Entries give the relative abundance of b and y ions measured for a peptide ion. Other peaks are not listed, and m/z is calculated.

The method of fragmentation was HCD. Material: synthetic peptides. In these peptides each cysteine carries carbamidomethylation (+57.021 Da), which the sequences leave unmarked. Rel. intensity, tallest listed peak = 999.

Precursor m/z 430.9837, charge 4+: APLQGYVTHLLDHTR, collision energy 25
169.097   65 "b2"
175.119   11 "y1"
207.116   36 "y3(2+)"
264.630   3 "y4(2+)"
276.167   27 "y2"
282.181   17 "b3"
297.831   22 "y7(3+)"
321.172   4 "y5(2+)"
331.514   35 "y8(3+)"
364.537   17 "y9(3+)"
377.714   40 "y6(2+)"
410.240   15 "b4"
413.226   999 "y3"
418.891   12 "y10(3+)"
437.898   59 "y11(3+)"
446.243   98 "y7(2+)"
467.261   22 "b5"
480.585   47 "y12(3+)"
482.589   5 "b13(3+)"
484.253   14 "b9(2+)"
496.767   183 "y8(2+)"
518.279   90 "y13(3+)"
528.253   38 "y4"
546.301   112 "y9(2+)"
550.630   97 "y14(3+)"
627.833   26 "y10(2+)"
630.325   42 "b6"
641.337   59 "y5"
654.851   11 "b12(2+)"
656.344   274 "y11(2+)"
720.373   72 "y12(2+)"
729.393   17 "b7"
754.421   45 "y6"
776.915   15 "y13(2+)"
891.480   11 "y7"
992.527   5 "y8"

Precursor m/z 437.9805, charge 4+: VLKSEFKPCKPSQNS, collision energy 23
106.050   96 "y1"
213.160   325 "b2"
220.093   78 "y2"
406.562   134 "b10(3+)"
416.750   71 "b7(2+)"
428.287   54 "b4"
438.913   163 "b11(3+)"
510.610   126 "b13(3+)"
512.921   316 "y13(3+)"
548.624   133 "b14(3+)"
550.615   999 "y14(3+)"
557.329   130 "b5"
609.339   46 "b10(2+)"
661.314   52 "y11(2+)"
704.398   150 "b6"
704.830   500 "y12(2+)"
832.493   81 "b7"
917.415   48 "y8"

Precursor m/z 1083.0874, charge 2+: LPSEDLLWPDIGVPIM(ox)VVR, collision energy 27
175.119   22 "y1"
211.144   13 "b2"
274.187   9 "y2"
298.176   11 "b3"
373.256   8 "y3"
427.219   21 "b4"
520.291   14 "y4"
542.246   150 "b5"
606.344   10 "y11(2+)"
655.330   271 "b6"
699.384   36 "y12(2+)"
730.428   196 "y6"
768.414   257 "b7"
829.496   17 "y7"
886.518   125 "y8"
954.493   359 "b8"
999.602   87 "y9"
1026.545   20 "y18(2+)"
1114.629   28 "y10"
1166.573   27 "b10"
1211.682   999 "y11"
1279.657   31 "b11"
1336.678   6 "b12"
1397.761   296 "y12"
1435.747   40 "b13"
1510.845   73 "y13"
1623.929   15 "y14"
1738.956   8 "y15"
1955.031   7 "y17"
1991.056   4 "b18"

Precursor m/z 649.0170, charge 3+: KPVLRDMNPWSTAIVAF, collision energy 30
166.086   713 "y1"
226.155   16 "b2"
237.123   318 "y2"
325.223   12 "b3"
336.192   25 "y3"
477.763   11 "b8(2+)"
526.289   14 "b9(2+)"
619.329   53 "b10(2+)"
662.845   58 "b11(2+)"
713.369   137 "b12(2+)"
748.888   999 "b13(2+)"
805.430   697 "b14(2+)"
854.964   236 "b15(2+)"
890.482   188 "b16(2+)"
954.519   31 "b8"
1237.651   15 "b10"

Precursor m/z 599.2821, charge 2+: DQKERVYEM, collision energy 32
150.058   372 "y1"
244.093   293 "b2"
279.101   107 "y2"
329.169   125 "b5(2+)"
378.704   72 "b6(2+)"
477.739   172 "y7(2+)"
524.757   261 "b8(2+)"
541.769   163 "y8(2+)"
657.331   169 "b5"
697.334   225 "y5"
756.400   166 "b6"
826.376   740 "y6"
919.463   285 "b7"
954.471   999 "y7"
1048.506   297 "b8"

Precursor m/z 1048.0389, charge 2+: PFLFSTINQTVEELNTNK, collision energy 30
147.113   53 "y1"
245.128   999 "b2"
261.156   190 "y2"
358.213   843 "b3"
362.203   114 "y3"
476.246   248 "y4"
505.281   296 "b4"
589.330   174 "y5"
592.313   75 "b5"
693.361   88 "b6"
718.373   232 "y6"
847.416   277 "y7"
946.484   193 "y8"
1047.532   227 "y9"
1048.546   972 "b9"
1175.590   103 "y10"
1289.633   381 "y11"
1402.717   230 "y12"
1503.765   208 "y13"
1590.797   235 "y14"
1737.865   139 "y15"

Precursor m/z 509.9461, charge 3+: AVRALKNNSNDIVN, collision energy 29
133.061   999 "y1"
171.113   281 "b2"
232.129   114 "y2"
327.214   53 "b3"
434.262   38 "b8(2+)"
511.335   175 "b5"
534.799   59 "b10(2+)"
592.313   869 "b11(2+)"
639.430   50 "b6"
648.855   250 "b12(2+)"
698.389   179 "b13(2+)"

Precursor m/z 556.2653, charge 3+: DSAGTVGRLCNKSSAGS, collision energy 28
106.050   30 "y1"
163.071   16 "y2"
203.066   222 "b2"
234.108   4 "y3"
274.103   31 "b3"
321.140   5 "y4"
331.125   42 "b4"
372.685   5 "b8(2+)"
408.173   11 "y5"
432.173   25 "b5"
509.243   7 "b10(2+)"
531.241   8 "b6"
536.267   8 "y6"
540.267   15 "y10(2+)"
568.777   298 "y11(2+)"
618.312   308 "y12(2+)"
650.310   15 "y7"
668.836   239 "y13(2+)"
697.346   999 "y14(2+)"
732.865   627 "y15(2+)"
744.363   10 "b8"
776.381   13 "y16(2+)"
781.373   28 "b16(2+)"
810.341   8 "y8"

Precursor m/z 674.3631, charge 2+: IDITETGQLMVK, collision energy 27
147.113   185 "y1"
229.118   472 "b2"
246.181   115 "y2"
342.202   124 "b3"
377.222   99 "y3"
443.250   152 "b4"
490.306   99 "y4"
560.308   101 "y10(2+)"
572.293   104 "b5"
675.386   342 "y6"
776.433   502 "y7"
905.476   509 "y8"
971.504   60 "b9"
1006.524   999 "y9"
1119.608   284 "y10"
1234.635   254 "y11"

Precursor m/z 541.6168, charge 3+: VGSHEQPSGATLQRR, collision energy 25
157.097   112 "b2"
175.119   111 "y1"
244.129   42 "b3"
381.188   185 "b4"
493.281   506 "y9(2+)"
510.231   223 "b5"
557.310   549 "y10(2+)"
621.831   999 "y11(2+)"
638.289   183 "b6"
690.361   270 "y12(2+)"
724.866   122 "b14(2+)"
733.877   312 "y13(2+)"
762.387   252 "y14(2+)"

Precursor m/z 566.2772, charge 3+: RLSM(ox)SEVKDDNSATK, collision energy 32
147.113   485 "y1"
248.160   457 "y2"
270.192   59 "b2"
296.150   35 "b5(2+)"
319.198   68 "y3"
357.224   68 "b3"
360.671   65 "b6(2+)"
406.230   77 "y4"
439.714   443 "y8(2+)"
489.249   436 "y9(2+)"
504.260   166 "b4"
520.273   187 "y5"
531.766   124 "b9(2+)"
589.280   219 "b10(2+)"
591.292   216 "b5"
635.299   184 "y6"
646.301   140 "b11(2+)"
689.817   102 "b12(2+)"
714.320   53 "y13(2+)"
720.334   814 "b6"
725.336   125 "b13(2+)"
750.326   999 "y7"
775.859   65 "b14(2+)"
819.403   650 "b7"
878.421   462 "y8"
947.498   62 "b8"
977.490   155 "y9"

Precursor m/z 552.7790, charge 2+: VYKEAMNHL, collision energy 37
132.102   165 "y1"
269.161   999 "y2"
383.204   350 "y3"
585.281   632 "y5"
714.324   847 "y6"
842.419   812 "y7"